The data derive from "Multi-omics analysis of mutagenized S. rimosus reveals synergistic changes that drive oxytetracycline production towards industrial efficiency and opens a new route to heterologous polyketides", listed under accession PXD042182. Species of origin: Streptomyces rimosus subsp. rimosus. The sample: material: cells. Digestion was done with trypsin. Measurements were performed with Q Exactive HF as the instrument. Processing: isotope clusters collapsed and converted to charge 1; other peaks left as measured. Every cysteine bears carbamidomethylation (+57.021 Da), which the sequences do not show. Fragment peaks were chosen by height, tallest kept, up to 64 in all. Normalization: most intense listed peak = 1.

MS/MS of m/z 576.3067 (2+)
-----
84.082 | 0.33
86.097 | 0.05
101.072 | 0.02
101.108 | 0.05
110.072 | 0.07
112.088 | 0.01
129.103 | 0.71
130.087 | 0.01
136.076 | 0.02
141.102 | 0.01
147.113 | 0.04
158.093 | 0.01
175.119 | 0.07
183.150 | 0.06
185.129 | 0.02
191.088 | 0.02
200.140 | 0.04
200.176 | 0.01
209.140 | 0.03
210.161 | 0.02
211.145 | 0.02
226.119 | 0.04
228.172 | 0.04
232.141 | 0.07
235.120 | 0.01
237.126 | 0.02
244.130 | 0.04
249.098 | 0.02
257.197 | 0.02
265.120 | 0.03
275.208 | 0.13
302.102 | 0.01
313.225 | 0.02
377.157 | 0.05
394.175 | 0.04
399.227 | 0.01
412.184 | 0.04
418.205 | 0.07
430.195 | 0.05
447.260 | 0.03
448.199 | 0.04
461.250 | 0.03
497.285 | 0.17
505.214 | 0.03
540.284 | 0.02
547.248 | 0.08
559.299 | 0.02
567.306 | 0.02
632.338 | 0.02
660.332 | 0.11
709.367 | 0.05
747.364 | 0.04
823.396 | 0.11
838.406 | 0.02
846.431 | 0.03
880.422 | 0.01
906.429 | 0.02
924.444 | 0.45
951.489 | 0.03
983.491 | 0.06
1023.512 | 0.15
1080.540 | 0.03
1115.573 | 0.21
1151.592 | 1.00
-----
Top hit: KVTYIEGEGR [0.99]
Modifications: none
Calculated mass: 1150.5982 Da
Precursor mass error: +0.5 ppm
Backbone bonds with an ion: 8 of 9
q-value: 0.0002
Species: Streptomyces rimosus
Neutral mass: 1150.599 Da
Fragment matches: 84.082 -> K-NH3 immonium; 86.097 -> L/I immonium; 101.108 -> a1; 112.088 -> R-NH3 immonium; 136.076 -> Y immonium; 158.093 -> y1-NH3; 175.119 -> y1; 200.176 -> a2; 210.161 -> b2-H2O; 211.145 -> b2-NH3; 228.172 -> b2; 232.141 -> y2; 265.120 -> y5-H2O++; 418.205 -> y4; 547.248 -> y5; 567.306 -> parent-H2O++; 660.332 -> y6; 823.396 -> y7; 906.429 -> y8-H2O; 924.444 -> y8; 1023.512 -> y9